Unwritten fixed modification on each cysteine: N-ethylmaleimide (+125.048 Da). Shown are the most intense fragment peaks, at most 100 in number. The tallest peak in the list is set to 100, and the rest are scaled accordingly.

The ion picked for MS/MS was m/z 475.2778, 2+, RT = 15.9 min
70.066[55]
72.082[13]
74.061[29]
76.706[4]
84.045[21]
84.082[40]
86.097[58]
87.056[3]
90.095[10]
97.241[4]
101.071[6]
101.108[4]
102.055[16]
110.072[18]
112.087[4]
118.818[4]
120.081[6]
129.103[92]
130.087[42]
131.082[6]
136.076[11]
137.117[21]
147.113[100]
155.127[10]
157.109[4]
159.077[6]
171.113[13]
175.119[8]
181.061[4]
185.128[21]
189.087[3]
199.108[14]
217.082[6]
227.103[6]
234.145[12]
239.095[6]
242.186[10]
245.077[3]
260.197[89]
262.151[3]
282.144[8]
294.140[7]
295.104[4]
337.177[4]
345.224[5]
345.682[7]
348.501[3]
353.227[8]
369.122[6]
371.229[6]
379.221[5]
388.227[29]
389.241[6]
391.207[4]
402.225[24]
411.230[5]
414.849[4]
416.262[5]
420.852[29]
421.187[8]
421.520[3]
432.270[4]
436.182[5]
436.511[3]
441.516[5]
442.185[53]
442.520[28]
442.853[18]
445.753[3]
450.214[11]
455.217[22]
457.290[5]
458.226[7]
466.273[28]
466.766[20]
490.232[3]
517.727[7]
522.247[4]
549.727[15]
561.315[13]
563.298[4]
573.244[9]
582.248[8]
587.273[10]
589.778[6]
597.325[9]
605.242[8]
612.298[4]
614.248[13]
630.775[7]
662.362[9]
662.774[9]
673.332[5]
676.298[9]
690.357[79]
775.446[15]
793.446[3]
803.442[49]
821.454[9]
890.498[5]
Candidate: RKFEELK
Match confidence: confident
Mods: none
Chemical formula: C43H72N12O12
Matched intensity: 50%
Bonds covered: 5 of 6
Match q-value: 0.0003
Observed mass: 948.541 Da
Peak annotations: 84.05 imm(E-H2O) | 84.08 imm(K-NH3) | 86.10 imm(L/I) | 101.11 imm(K) | 102.06 imm(E) | 112.09 imm(R-NH3) | 120.08 imm(F) | 129.10 y1-H2O | 130.09 y1-NH3 | 147.11 y1 | 242.19 y2-H2O | 260.20 y2 | 345.68 b5 2+ | 371.23 y3-H2O | 389.24 y3 | 402.23 b6 2+ | 432.27 b3 | 466.27 precursor-H2O 2+ | 466.77 precursor-NH3 2+ | 561.32 b4 | 662.36 a5 | 673.33 b5-NH3 | 690.36 b5 | 775.45 a6 | 793.45 y6 | 803.44 b6

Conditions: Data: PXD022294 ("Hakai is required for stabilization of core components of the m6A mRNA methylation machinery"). The material is from Drosophila melanogaster. The peptides result from digestion with trypsin. The fragmentation method was HCD, and the measurements were made on Q Exactive Plus.